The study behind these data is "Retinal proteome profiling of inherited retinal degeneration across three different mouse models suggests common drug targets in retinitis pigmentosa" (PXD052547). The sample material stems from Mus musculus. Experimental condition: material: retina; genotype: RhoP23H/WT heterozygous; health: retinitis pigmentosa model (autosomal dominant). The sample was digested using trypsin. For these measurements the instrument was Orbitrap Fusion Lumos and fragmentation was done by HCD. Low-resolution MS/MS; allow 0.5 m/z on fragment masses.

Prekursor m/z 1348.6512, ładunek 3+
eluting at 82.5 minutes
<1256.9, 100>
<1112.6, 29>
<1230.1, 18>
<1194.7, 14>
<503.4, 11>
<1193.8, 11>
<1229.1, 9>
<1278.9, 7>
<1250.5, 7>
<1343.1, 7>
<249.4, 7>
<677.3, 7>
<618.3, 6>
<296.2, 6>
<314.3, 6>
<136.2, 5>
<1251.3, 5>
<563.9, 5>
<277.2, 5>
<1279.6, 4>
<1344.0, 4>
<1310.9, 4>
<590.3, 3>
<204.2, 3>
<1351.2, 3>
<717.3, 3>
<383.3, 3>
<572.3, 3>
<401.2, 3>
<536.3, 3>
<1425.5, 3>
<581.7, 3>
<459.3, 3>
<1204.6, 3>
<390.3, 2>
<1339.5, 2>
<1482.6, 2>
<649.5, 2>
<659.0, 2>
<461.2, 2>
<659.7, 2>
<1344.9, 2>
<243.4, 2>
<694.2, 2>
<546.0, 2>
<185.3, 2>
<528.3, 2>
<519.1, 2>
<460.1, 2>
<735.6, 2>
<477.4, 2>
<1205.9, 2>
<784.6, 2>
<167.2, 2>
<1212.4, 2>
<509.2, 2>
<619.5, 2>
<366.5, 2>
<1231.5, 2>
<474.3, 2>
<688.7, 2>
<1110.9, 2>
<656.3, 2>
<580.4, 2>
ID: LYPSESYLQNYEVAYPDC[Carbamidomethyl]SPVHLISEASLVDLNTR with an M+1 precursor
Probability: 65%
Could also be: LYPSESYLQN[Deamidated]YEVAYPDC[Carbamidomethyl]SPVHLISEASLVDLNTR [10%]; LYPSESYLQ[Deamidated]NYEVAYPDC[Carbamidomethyl]SPVHLISEASLVDLNTR [5%]
Measured neutral mass: 4042.932 Da (M+1 peak)
Ion assignments (first sequence): {"y4": 503.4, "y21^2+": 1193.8, "y22^2+": 1229.1, "y23^2+": 1278.9, "y24^2+": 1343.1, "b6": 677.3, "y5": 618.3, "Y immonium": 136.2, "b2": 277.2, "y34^3+": 1310.9, "b5": 590.3, "y6": 717.3, "b5-H2O": 572.3, "y8^2+": 459.3, "y11": 1204.6, "y3": 390.3, "b4": 461.2}